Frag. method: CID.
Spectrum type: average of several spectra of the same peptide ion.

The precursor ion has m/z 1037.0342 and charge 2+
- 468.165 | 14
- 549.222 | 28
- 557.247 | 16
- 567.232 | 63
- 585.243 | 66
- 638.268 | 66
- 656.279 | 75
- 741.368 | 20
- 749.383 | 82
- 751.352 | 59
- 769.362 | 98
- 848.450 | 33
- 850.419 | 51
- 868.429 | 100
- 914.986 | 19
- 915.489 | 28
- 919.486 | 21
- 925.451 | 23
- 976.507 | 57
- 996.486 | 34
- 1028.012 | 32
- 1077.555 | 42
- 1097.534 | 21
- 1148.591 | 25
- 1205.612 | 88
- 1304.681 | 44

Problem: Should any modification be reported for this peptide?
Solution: No modifications to list.

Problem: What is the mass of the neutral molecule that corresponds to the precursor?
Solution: The value is 2072.054 Da, the product of (m/z − 1.00728) and 2.

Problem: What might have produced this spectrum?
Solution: EDGPSVAIVGATGAVGQEFLR
Conf.: 99%

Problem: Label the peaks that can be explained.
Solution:
* 468.165 = b5-H2O
* 557.247 = a6
* 567.232 = b6-H2O
* 585.243 = b6
* 638.268 = b7-H2O
* 656.279 = b7
* 741.368 = a8
* 749.383 = y6
* 751.352 = b8-H2O
* 769.362 = b8
* 848.450 = y7
* 850.419 = b9-H2O
* 868.429 = b9
* 914.986 = y19^2+
* 915.489 = y19^2+ isotope
* 919.486 = y8
* 925.451 = b10
* 976.507 = y9
* 996.486 = b11
* 1028.012 = precursor-H2O^2+
* 1077.555 = y10
* 1097.534 = b12
* 1148.591 = y11
* 1205.612 = y12
* 1304.681 = y13